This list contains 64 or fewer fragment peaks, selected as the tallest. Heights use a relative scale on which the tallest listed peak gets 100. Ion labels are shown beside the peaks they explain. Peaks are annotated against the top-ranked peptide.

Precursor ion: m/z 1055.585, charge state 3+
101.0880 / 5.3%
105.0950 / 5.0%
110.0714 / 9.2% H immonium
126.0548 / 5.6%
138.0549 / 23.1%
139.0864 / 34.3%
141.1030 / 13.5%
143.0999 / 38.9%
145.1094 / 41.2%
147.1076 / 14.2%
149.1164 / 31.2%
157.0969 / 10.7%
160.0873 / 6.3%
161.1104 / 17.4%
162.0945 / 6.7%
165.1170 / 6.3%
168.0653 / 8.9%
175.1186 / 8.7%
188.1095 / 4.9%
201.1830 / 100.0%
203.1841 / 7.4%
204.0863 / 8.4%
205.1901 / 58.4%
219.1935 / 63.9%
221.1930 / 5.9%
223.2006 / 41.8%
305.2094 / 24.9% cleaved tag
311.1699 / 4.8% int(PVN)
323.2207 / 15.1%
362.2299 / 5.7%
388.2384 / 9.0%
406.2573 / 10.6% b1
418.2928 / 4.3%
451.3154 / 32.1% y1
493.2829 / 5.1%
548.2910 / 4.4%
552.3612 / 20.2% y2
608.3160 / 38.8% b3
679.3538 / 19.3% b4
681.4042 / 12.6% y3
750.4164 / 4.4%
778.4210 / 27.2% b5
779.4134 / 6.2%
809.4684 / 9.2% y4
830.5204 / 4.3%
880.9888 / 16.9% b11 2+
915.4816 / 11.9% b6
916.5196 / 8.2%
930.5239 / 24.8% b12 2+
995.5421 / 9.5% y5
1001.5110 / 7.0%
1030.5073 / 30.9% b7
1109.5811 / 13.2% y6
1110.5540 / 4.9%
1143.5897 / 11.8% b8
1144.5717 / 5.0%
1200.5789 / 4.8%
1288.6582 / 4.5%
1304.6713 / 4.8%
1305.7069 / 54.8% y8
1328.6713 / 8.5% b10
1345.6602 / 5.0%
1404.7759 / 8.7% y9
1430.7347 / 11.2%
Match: [+304.2054]-TSDAVHDIGQK[+304.2054]VPVNWQETK[+304.2054]
How sure: near certain
Share of listed intensity explained: 37%
Cleavages seen: 16 of 19
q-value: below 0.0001
Source protein: Apolipoprotein A-I-1-like (A0A3Q1F658)
Residues whose order the peaks leave open: S2-D3, G9-Q10, P13-V14

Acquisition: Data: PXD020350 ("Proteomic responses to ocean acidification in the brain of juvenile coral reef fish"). Taxon: Acanthochromis polyacanthus. Recorded for this sample: material: whole brain; time: juvenile, 5 weeks old; extract: protein, tryptic peptides, SCX fractionated; mixed channels: control and elevated CO2 (short-term, long-term, inter-generational) for sensitive and tolerant parental phenotypes. Digestion enzyme: trypsin. The spectra were recorded on Q Exactive HF.